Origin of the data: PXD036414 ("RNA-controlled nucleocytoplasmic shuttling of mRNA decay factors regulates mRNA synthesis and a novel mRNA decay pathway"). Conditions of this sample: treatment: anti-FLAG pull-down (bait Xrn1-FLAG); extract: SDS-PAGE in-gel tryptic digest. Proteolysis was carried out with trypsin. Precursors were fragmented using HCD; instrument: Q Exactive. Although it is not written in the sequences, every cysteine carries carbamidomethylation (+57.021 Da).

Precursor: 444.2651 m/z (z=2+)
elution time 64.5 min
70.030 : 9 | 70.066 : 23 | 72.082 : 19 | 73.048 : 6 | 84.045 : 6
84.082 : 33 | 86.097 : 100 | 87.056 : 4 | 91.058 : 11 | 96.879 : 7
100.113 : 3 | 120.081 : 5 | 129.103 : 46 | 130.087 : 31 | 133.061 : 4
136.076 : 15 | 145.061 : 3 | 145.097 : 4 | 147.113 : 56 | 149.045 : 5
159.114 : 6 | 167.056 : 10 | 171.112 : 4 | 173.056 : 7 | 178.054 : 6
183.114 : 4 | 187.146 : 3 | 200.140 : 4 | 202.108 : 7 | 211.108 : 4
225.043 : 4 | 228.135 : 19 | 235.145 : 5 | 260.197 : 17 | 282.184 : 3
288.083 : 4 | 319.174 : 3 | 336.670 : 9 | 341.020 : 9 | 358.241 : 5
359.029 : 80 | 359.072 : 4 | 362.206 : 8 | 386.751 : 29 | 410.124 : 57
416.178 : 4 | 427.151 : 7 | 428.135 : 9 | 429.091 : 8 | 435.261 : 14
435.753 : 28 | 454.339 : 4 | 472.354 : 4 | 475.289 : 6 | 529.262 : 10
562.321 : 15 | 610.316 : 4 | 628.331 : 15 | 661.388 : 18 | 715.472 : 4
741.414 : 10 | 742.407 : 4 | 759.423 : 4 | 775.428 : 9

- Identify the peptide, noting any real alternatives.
  1. N(+0.98)GDKLVLK - 99%

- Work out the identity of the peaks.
  86.097 L/I immonium | 147.113 y1 | 129.103 y1-H2O | 84.082 K-NH3 immonium | 130.087 y1-NH3 | 386.751 y7++ | 435.753 precursor-NH3++ | 72.082 V immonium | 260.197 y2 | 628.331 b6 | 435.261 precursor-H2O++ | 741.414 b7 | 529.262 b5 | 362.206 b7-H2O++ | 173.056 b2 | 358.241 y6++ | 472.354 y4 | 288.083 b3 | 610.316 b6-H2O | 416.178 b4 | 454.339 y4-H2O | 715.472 y6 | 145.061 a2

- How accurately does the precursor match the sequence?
  Calculated m/z: 444.2635; error: +3.7 ppm.

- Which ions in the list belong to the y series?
  y1, y2, y4, y6 and y7.

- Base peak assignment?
  Peak m/z 86.097 -> L/I immonium: the immonium ion of leucine or isoleucine.